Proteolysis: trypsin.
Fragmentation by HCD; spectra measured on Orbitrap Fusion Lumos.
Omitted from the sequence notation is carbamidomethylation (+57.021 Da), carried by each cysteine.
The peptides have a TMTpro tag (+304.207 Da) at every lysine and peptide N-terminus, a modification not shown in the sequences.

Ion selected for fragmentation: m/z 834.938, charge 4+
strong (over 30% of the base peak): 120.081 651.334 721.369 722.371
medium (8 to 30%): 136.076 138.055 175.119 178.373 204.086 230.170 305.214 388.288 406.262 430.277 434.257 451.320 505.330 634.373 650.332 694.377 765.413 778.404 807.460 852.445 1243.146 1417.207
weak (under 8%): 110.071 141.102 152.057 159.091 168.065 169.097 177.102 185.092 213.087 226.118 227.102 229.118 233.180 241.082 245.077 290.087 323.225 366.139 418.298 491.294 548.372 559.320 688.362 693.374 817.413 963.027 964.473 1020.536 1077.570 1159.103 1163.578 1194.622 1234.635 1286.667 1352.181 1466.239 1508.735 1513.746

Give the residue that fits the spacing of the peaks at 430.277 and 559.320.
The observed gap, 129.043, agrees with the residue mass of glutamate (E), 129.043.

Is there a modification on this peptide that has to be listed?
No, none to report.

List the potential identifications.
TVEMSPAYTEEELKRFEEELAAR
Probability correct: 99%

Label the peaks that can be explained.
120.081: immonium F | 136.076: immonium Y | 175.119: y1 | 305.214: whole tag | 406.262: b1 | 430.277: y4 | 505.330: b2 | 559.320: y5 | 634.373: b3 | 688.362: y6 | 765.413: b4 | 852.445: b5 | 964.473: y8 | 1020.536: b7 | 1077.570: y15++ | 1159.103: y16++ | 1194.622: y17++ | 1234.635: y18-NH3++ | 1243.146: y18++ | 1286.667: y19++ | 1352.181: y20++ | 1466.239: y22++

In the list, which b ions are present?
b1, b2, b3, b4, b5 and b7.